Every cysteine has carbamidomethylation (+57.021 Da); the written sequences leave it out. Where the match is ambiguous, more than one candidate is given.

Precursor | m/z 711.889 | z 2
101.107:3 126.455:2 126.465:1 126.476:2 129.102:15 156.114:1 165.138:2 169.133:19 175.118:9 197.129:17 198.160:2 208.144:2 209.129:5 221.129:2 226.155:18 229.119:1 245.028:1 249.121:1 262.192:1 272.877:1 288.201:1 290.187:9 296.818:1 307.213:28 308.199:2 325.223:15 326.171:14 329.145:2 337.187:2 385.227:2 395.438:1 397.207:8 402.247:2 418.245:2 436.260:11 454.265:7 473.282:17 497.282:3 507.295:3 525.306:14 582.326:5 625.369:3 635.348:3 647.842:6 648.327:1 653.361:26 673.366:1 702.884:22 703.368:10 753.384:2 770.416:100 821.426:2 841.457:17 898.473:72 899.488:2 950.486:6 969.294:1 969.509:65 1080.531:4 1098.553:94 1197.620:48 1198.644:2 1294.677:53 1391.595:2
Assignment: KPVEAGAPAEANLR
P(correct): 99%
Elemental formula: C61H103N19O20 | Calculated monoisotopic mass: 1421.7627 Da | Bond coverage: 12 of 13 | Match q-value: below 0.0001 | Precursor neutral mass: 1421.763 Da
Fragment assignments:
- a1, 101.11
- internal-PV-CO, 169.13
- y1, 175.12
- internal-PV, 197.13
- a2, 198.16
- b2-H2O, 208.14
- b2-NH3, 209.13
- b2, 226.16
- internal-VE, 229.12
- y2, 288.20
- b3-H2O, 307.21
- b3-NH3, 308.20
- b3, 325.22
- internal-PVE, 326.17
- internal-EAGA, 329.15
- internal-PVEA, 397.21
- y3, 402.25
- b4-H2O, 436.26
- b4, 454.27
- y4, 473.28
- b5-H2O, 507.30
- b5, 525.31
- b6, 582.33
- a7, 625.37
- b7-H2O, 635.35
- y13²⁺, 647.84
- b7, 653.36
- y6, 673.37
- prec-H2O²⁺, 702.88
- prec-NH3²⁺, 703.37
- y7-NH3, 753.38
- y7, 770.42
- y8, 841.46
- y9, 898.47
- b10, 950.49
- y10, 969.51
- y11-H2O, 1080.53
- y11, 1098.55
- y12, 1197.62
- y13, 1294.68

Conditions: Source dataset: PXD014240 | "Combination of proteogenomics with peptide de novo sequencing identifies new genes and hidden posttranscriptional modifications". The sample was taken from Sordaria macrospora. Experimental condition: strain: R19027 (wild type); genotype: wild type; genome: PRJNA391581; material: mycelium; time: 7 days; medium: BMM liquid medium; method: trypsin digestion, pH 8. Protease used: trypsin.